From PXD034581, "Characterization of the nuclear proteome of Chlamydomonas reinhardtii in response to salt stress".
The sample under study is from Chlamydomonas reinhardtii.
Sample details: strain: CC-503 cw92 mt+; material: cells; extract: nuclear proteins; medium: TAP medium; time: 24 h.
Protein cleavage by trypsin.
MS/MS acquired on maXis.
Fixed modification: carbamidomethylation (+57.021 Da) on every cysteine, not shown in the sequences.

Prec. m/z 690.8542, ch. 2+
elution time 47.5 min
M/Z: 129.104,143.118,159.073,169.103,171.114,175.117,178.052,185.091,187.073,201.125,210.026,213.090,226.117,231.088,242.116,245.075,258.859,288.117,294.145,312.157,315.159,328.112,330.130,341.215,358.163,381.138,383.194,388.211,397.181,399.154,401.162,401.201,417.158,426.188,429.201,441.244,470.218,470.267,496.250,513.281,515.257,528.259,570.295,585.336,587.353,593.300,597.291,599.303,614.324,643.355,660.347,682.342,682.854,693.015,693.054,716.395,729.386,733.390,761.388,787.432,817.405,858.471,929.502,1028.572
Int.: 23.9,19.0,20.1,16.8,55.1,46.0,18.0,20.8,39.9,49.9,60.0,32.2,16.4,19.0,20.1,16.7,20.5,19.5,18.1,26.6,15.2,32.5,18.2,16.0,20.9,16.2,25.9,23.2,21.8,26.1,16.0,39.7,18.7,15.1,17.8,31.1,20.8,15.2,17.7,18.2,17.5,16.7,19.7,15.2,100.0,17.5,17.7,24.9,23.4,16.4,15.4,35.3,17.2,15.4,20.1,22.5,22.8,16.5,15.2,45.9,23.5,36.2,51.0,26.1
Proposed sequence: RAGEVTFSQVMR
Match confidence: probable, 90%
Chemical formula: C58H97N19O18S | Theoretical neutral mass: 1379.6980 Da | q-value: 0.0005 | Taxon: Chlamydomonas reinhardtii | Observed mass: 1379.694 Da | Residues the ladder does not order: R1-V5, S8-M11
Matched peaks: 175.117 (y_1); 397.181 (b_4-NH3); 496.250 (b_5-NH3); 513.281 (b_5); 597.291 (b_6-NH3); 614.324 (b_6); 682.342 (precursor-NH3++); 761.388 (b_7)